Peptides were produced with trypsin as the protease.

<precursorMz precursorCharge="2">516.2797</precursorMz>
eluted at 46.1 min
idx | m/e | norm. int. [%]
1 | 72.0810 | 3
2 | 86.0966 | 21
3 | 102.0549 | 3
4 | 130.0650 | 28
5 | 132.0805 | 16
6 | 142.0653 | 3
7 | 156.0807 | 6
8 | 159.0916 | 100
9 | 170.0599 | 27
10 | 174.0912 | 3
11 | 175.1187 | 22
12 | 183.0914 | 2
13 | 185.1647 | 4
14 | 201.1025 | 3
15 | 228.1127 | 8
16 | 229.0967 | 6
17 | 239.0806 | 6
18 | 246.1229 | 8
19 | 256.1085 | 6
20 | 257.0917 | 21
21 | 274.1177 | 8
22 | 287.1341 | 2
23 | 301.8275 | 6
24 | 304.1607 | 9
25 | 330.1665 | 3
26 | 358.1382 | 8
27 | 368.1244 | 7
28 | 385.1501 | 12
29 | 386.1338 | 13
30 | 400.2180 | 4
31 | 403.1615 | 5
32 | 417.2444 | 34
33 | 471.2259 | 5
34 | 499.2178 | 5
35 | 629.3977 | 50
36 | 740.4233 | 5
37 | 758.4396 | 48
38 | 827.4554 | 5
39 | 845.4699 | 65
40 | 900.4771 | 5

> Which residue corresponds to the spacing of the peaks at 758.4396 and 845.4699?
gap=87.0303; residue=serine (S); residue mass=87.0320

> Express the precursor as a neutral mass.
Take the m/z, subtract 1.00728, multiply what remains by 2, and you get 1030.545 Da.

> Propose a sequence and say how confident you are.
WSEIVLER [99%]

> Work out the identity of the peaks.
y(1) at 175.12, y(2) at 304.16, y(3) at 417.24, y(5) at 629.40, y(6) at 758.44, y(7) at 845.47, b(2) at 274.12, b(3) at 403.16, y(2)-NH3 at 287.13, y(3)-NH3 at 400.22, y(6)-H2O at 740.42, y(7)-H2O at 827.46, b(2)-H2O at 256.11, b(3)-H2O at 385.15, a(2) at 246.12, internal-SEI at 330.17, V immonium at 72.08, L/I immonium at 86.10, E immonium at 102.05, W immonium at 159.09

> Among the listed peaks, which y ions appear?
y1, y2, y3, y5, y6 and y7.